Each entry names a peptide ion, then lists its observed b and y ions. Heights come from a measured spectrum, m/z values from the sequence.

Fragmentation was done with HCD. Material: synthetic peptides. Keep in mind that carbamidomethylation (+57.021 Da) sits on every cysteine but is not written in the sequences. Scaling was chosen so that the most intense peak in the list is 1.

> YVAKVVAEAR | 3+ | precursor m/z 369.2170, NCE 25
(175.1190 0.090) <y(1)>
(223.6215 0.040) <y(4)^2>
(246.1561 0.410) <y(2)>
(263.1390 0.170) <b(2)>
(273.1557 0.020) <y(5)^2>
(334.1761 0.020) <b(3)>
(375.1987 0.270) <y(3)>
(386.7374 0.330) <y(7)^2>
(422.2560 0.610) <y(8)^2>
(446.2358 0.790) <y(4)>
(462.2711 0.030) <b(4)>
(471.7902 0.360) <y(9)^2>
(545.3042 0.840) <y(5)>
(561.3395 0.090) <b(5)>
(644.3726 1.000) <y(6)>
(660.4079 0.040) <b(6)>
(772.4676 0.070) <y(7)>
(843.5047 0.010) <y(8)>

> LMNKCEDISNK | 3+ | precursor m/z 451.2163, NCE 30
(147.1128 0.250) <y(1)>
(231.1396 0.030) <y(4)^2>
(245.1318 0.170) <b(2)>
(261.1557 0.320) <y(2)>
(324.1538 0.030) <b(5)^2>
(348.1878 1.000) <y(3)>
(433.1896 0.040) <y(7)^2>
(446.1886 0.030) <b(7)^2>
(461.2718 0.580) <y(4)>
(487.2697 0.140) <b(4)>
(497.2371 0.200) <y(8)^2>
(546.2466 0.020) <b(9)^2>
(554.2586 0.350) <y(9)^2>
(576.2988 0.480) <y(5)>
(619.7788 0.180) <y(10)^2>
(705.3414 0.270) <y(6)>
(776.3430 0.020) <b(6)>
(865.3720 0.410) <y(7)>
(891.3699 0.110) <b(7)>
(993.4670 0.040) <y(8)>
(1107.5099 0.020) <y(9)>

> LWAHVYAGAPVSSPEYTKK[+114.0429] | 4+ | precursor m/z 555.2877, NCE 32
(261.1557 0.170) <y(1)>
(300.1707 0.050) <b(2)>
(327.1845 0.020) <y(4)^2>
(389.2507 0.200) <y(2)>
(417.2190 0.040) <y(10)^3>
(421.2214 0.020) <b(7)^2>
(440.2322 0.910) <y(6)^2>
(449.7321 0.070) <b(8)^2>
(483.7482 0.080) <y(7)^2>
(485.2507 0.210) <b(9)^2>
(490.2984 0.260) <y(3)>
(508.2667 0.160) <b(4)>
(533.7771 0.110) <b(10)^2>
(583.3113 0.040) <b(11)^2>
(607.3351 0.320) <b(5)>
(625.3248 0.130) <y(10)^2>
(626.8273 0.020) <b(12)^2>
(653.3617 0.500) <y(4)>
(689.3541 0.020) <y(12)^2>
(770.3984 0.110) <b(6)>
(782.4043 0.240) <y(5)>
(841.4355 0.140) <b(7)>
(879.4570 0.620) <y(6)>
(898.4570 0.420) <b(8)>
(966.4891 0.110) <y(7)>
(969.4941 1.000) <b(9)>
(1053.5211 0.290) <y(8)>
(1152.5895 0.040) <y(9)>

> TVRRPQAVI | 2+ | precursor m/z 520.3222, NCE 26
(132.1019 0.160) <y(1)>
(201.1234 0.090) <b(2)>
(231.1703 0.210) <y(2)>
(357.2245 0.090) <b(3)>
(405.2407 0.250) <b(7)^2>
(420.2641 0.130) <y(7)^2>
(454.7749 1.000) <b(8)^2>
(513.3256 0.630) <b(4)>
(527.3188 0.450) <y(5)>
(683.4199 0.130) <y(6)>

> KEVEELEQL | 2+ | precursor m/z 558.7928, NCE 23
(132.1019 0.220) <y(1)>
(258.1448 0.020) <b(2)>
(260.1605 0.300) <y(2)>
(308.1529 0.010) <b(5)^2>
(357.2133 0.130) <b(3)>
(364.6949 0.060) <b(6)^2>
(389.2031 0.070) <y(3)>
(429.2162 0.290) <b(7)^2>
(486.2558 0.130) <b(4)>
(493.2455 0.200) <b(8)^2>
(502.2871 0.050) <y(4)>
(615.2985 0.320) <b(5)>
(631.3297 0.030) <y(5)>
(728.3825 0.680) <b(6)>
(760.3723 0.040) <y(6)>
(857.4251 1.000) <b(7)>
(985.4836 0.650) <b(8)>

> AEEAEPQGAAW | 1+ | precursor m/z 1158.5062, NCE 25
(201.0870 0.010) <b(2)>
(330.1296 0.020) <b(3)>
(401.1667 0.020) <b(4)>
(530.2093 0.060) <b(5)>
(627.2620 0.010) <b(6)>
(629.3042 1.000) <y(6)>
(755.3206 0.050) <b(7)>
(758.3468 0.040) <y(7)>
(812.3421 0.050) <b(8)>
(829.3839 0.010) <y(8)>
(883.3792 0.220) <b(9)>
(954.4163 0.210) <b(10)>

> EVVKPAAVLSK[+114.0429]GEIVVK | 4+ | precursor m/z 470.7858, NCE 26
(147.1128 0.170) <y(1)>
(173.1284 0.030) <y(3)^2>
(229.1183 0.050) <b(2)>
(246.1812 0.130) <y(2)>
(345.2496 0.130) <y(3)>
(362.8888 0.040) <y(9)^3>
(395.9116 0.080) <y(10)^3>
(443.7715 0.140) <y(7)^2>
(458.3337 0.120) <y(4)>
(487.2875 0.740) <y(8)^2>
(518.3189 0.120) <y(14)^3>
(543.8295 1.000) <y(9)^2>
(551.3417 0.100) <y(15)^3>
(587.3763 0.040) <y(5)>
(593.3637 0.130) <y(10)^2>
(628.8823 0.060) <y(11)^2>
(644.3978 0.360) <y(6)>
(695.4086 0.090) <b(7)>
(712.9272 0.250) <y(13)^2>
(794.4771 0.070) <b(8)>
(886.5356 0.070) <y(7)>
(973.5677 0.120) <y(8)>

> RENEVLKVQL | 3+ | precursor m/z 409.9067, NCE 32
(132.1019 0.140) <y(1)>
(260.1605 0.070) <y(2)>
(265.1219 0.020) <b(4)^2>
(286.1510 0.080) <b(2)>
(359.2289 0.060) <y(3)>
(400.1939 0.420) <b(3)>
(484.7798 0.050) <b(8)^2>
(487.3239 0.100) <y(4)>
(529.2365 1.000) <b(4)>
(600.4079 0.180) <y(5)>
(628.3049 0.130) <b(5)>
(741.3890 0.190) <b(6)>
(869.4839 0.030) <b(7)>

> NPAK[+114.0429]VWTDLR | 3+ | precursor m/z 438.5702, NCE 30
(175.1190 0.130) <y(1)>
(212.1030 0.110) <b(2)>
(252.6425 0.040) <y(4)^2>
(263.1426 0.010) <b(4)^2>
(283.1401 0.050) <b(3)>
(288.2030 1.000) <y(2)>
(312.6768 0.010) <b(5)^2>
(345.6821 0.030) <y(5)^2>
(403.2299 0.330) <y(3)>
(504.2776 0.710) <y(4)>
(525.2780 0.040) <b(4)>
(551.8038 0.010) <y(8)^2>
(600.3302 0.090) <y(9)^2>
(624.3464 0.040) <b(5)>
(690.3569 0.470) <y(5)>
(789.4254 0.160) <y(6)>
(1031.5632 0.010) <y(7)>
(1102.6003 0.020) <y(8)>